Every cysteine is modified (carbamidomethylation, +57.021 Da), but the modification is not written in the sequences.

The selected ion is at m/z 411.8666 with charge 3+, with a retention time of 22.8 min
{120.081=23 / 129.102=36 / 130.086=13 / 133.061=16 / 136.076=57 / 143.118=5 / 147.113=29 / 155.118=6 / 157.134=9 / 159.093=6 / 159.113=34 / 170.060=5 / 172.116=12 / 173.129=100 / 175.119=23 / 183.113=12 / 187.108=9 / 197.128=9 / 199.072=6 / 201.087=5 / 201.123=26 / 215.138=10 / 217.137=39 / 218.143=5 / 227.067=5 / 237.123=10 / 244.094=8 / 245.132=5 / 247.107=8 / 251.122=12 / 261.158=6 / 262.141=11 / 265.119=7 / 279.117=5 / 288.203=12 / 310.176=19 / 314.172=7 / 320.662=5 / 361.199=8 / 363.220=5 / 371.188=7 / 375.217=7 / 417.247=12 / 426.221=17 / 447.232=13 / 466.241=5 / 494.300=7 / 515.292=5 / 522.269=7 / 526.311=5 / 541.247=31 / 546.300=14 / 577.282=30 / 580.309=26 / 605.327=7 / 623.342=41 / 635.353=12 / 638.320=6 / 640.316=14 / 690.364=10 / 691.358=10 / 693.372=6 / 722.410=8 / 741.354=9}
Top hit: ESIYTVDGGHR, probability 65%; alternatively ESLYTVDGGHR, probability 20%
Leucine and isoleucine cannot be told apart here.
Observed mass: 1232.578 Da
Annotation, taking the likeliest candidate: [(175.12, "y1"), (426.22, "y4"), (541.25, "y5"), (640.32, "y6"), (320.66, "y6++"), (371.19, "y7++"), (199.07, "b2-H2O"), (136.08, "imm Y")]

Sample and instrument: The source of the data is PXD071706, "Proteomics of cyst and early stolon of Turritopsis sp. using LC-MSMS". Proteolytic enzyme: trypsin. MS2 spectra: HCD, acquired on LTQ Orbitrap.